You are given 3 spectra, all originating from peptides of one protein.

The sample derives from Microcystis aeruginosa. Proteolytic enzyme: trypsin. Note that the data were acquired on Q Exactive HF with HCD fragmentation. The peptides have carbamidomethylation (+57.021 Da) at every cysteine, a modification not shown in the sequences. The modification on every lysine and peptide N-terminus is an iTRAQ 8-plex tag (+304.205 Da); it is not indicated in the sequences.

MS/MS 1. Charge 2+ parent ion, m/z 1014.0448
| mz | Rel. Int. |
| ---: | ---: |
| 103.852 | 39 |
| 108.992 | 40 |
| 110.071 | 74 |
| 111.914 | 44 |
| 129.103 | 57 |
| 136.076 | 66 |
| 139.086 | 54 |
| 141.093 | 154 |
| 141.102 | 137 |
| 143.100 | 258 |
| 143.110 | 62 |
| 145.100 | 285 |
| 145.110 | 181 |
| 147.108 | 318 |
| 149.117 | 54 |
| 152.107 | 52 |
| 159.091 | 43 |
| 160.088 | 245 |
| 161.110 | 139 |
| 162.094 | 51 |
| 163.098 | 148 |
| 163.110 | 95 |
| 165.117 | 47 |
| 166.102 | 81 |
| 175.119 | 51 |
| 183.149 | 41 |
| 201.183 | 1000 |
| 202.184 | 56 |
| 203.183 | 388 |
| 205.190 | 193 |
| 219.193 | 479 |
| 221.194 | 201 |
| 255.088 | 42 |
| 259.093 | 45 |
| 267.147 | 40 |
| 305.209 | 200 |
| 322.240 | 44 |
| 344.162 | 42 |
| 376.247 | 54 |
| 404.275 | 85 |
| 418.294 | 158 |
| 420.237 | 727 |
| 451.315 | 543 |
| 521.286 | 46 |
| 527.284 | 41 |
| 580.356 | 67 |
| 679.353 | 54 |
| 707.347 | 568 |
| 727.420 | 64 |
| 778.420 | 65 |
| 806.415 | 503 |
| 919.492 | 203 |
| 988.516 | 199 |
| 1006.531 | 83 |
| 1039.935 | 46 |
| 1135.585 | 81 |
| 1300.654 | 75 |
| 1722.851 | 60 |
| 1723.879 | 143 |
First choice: DTGEVLSFFFEK (99%)
Marked peaks:
305.209 tag ion
420.237 b1
451.315 y1
521.286 b2
580.356 y2
679.353 a4
707.347 b4
727.420 y3
778.420 a5
806.415 b5
919.492 b6
988.516 b7-H2O
1006.531 b7
1135.585 b8-H2O
1300.654 b9

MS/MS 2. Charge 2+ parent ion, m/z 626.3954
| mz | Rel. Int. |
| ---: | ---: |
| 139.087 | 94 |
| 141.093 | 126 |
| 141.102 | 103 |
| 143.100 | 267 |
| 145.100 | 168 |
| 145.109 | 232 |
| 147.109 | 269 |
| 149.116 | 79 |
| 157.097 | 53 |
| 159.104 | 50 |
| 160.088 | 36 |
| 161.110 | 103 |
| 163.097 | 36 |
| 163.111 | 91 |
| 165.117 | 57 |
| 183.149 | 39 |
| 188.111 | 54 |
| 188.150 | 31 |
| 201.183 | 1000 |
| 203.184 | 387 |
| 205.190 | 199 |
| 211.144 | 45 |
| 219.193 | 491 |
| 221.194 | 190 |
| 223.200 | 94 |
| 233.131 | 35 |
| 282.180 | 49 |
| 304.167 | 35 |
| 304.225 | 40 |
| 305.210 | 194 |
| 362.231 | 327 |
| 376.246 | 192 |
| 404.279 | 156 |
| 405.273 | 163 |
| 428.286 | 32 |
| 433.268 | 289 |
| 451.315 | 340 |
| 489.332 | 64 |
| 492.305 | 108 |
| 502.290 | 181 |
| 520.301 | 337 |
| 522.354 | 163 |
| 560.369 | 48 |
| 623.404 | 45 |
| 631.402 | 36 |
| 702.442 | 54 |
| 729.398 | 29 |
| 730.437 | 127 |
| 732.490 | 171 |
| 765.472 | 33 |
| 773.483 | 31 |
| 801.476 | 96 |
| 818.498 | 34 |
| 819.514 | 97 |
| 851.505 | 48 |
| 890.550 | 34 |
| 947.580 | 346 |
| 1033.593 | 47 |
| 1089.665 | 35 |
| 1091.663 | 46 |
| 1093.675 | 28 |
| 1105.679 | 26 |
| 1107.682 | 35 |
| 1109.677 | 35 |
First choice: GASPLAK (90%)
Marked peaks:
282.180 internal PLA
305.210 tag ion
362.231 b1
405.273 a2
433.268 b2
451.315 y1
492.305 a3
502.290 b3-H2O
520.301 b3
522.354 y2
702.442 a5
730.437 b5
732.490 y4
773.483 a6
801.476 b6
819.514 y5
890.550 y6

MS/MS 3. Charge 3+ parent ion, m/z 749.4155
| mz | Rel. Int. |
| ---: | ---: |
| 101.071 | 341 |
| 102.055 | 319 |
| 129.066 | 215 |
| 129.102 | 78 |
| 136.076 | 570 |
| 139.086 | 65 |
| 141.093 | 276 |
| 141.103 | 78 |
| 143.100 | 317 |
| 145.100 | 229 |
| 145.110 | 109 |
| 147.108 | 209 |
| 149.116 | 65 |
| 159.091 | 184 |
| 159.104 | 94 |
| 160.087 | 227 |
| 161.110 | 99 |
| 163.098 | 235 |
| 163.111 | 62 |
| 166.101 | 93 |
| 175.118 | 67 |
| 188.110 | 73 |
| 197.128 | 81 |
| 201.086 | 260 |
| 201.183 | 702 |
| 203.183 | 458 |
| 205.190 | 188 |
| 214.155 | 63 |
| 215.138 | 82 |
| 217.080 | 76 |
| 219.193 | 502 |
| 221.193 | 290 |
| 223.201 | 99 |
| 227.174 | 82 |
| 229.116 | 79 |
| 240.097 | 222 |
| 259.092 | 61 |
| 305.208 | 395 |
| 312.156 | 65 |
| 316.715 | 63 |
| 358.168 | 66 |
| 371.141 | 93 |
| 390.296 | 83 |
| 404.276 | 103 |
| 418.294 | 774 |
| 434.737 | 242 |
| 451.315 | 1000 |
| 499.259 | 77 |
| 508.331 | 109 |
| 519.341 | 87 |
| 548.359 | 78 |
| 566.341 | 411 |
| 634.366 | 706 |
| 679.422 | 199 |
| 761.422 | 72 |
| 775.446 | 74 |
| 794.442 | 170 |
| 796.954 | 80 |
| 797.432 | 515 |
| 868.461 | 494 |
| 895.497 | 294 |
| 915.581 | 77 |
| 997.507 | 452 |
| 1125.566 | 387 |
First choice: ITDYAEQLLTDLDK (99%)
Marked peaks:
101.071 imm(Q)
102.055 imm(E)
136.076 imm(Y)
197.128 internal LT-H2O
201.086 internal AE
215.138 internal LT
217.080 internal TD
227.174 internal LL
229.116 internal DL
305.208 tag ion
390.296 a1
418.294 b1
451.315 y1
519.341 b2
566.341 y2
634.366 b3
679.422 y3
794.442 y4
797.432 b4
868.461 b5
895.497 y5
997.507 b6
1125.566 b7

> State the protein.
Leucine--tRNA ligase (leuS, B0JTS8).

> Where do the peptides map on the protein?
ITDYAEQLLTDLDK (194-207), GASPLAK (463-469), DTGEVLSFFFEK (601-612).

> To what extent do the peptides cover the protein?
A total of 33 of 850 residues (4%).